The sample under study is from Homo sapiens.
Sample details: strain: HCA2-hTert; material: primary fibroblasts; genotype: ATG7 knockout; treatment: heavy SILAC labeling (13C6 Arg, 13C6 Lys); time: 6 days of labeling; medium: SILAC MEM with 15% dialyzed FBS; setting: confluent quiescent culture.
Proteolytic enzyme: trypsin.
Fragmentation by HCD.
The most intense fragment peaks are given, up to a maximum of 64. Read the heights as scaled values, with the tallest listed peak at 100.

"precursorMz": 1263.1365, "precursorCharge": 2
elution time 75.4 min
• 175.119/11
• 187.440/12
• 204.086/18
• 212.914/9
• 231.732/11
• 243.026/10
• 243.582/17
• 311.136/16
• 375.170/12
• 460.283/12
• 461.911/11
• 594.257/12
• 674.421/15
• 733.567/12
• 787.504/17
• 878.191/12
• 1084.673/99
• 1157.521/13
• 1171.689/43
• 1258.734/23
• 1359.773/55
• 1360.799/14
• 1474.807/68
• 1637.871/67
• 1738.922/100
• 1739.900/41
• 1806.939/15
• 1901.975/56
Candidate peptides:
1. FEQAFYTYDTSSPSILTLTAIR as its M+1 isotope (prob. 0.85)
Modifications: none; Molecular formula: C116H174N26O37; Calculated monoisotopic mass: 2523.2533 Da; Matched intensity: 73%; Bond coverage: 12 of 21; Order taken from the database: F1-F5, P13-I15, T17-L18, T19-I21
Ion assignments:
• 175.119/11 (y1)
• 187.440/12 (unknown)
• 204.086/18 (unknown)
• 212.914/9 (unknown)
• 231.732/11 (unknown)
• 243.026/10 (unknown)
• 243.582/17 (unknown)
• 311.136/16 (int. FY)
• 375.170/12 (unknown)
• 460.283/12 (y4)
• 461.911/11 (unknown)
• 594.257/12 (unknown)
• 674.421/15 (y6)
• 733.567/12 (unknown)
• 787.504/17 (y7)
• 878.191/12 (unknown)
• 1084.673/99 (y10)
• 1157.521/13 (unknown)
• 1171.689/43 (y11)
• 1258.734/23 (y12)
• 1359.773/55 (y13)
• 1360.799/14 (unknown)
• 1474.807/68 (y14)
• 1637.871/67 (y15)
• 1738.922/100 (y16)
• 1739.900/41 (unknown)
• 1806.939/15 (unknown)
• 1901.975/56 (y17)